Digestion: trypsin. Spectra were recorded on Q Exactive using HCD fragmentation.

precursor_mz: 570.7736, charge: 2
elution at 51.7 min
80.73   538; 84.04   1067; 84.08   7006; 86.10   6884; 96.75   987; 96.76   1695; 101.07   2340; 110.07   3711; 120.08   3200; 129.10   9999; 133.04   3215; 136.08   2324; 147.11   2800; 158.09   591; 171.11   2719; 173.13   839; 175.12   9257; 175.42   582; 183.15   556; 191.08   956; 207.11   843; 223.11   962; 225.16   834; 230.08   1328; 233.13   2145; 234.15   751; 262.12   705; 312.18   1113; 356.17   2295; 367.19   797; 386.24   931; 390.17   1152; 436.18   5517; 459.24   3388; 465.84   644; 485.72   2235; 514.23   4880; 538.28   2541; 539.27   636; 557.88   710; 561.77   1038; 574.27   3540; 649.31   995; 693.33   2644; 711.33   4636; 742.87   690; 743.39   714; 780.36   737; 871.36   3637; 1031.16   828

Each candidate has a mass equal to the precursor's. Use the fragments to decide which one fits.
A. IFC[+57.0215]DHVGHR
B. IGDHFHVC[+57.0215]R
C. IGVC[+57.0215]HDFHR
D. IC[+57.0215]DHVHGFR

The peptide is IGVC[+57.0215]HDFHR (C). Ion matches (b and y): 3 for A, 4 for B, 11 for C and 2 for D.

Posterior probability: 0.99
Annotated peaks: y1 (175.12); L/I immonium (86.10); y6^2 (436.18); y8^2 (514.23); y5 (711.33); H immonium (110.07); y6 (871.36); y4 (574.27); y3 (459.24); C(cam) immonium (133.04); F immonium (120.08); b2 (171.11); y5^2 (356.17); y7^2 (485.72); y2 (312.18); prec-H2O^2 (561.77); y1-NH3 (158.09)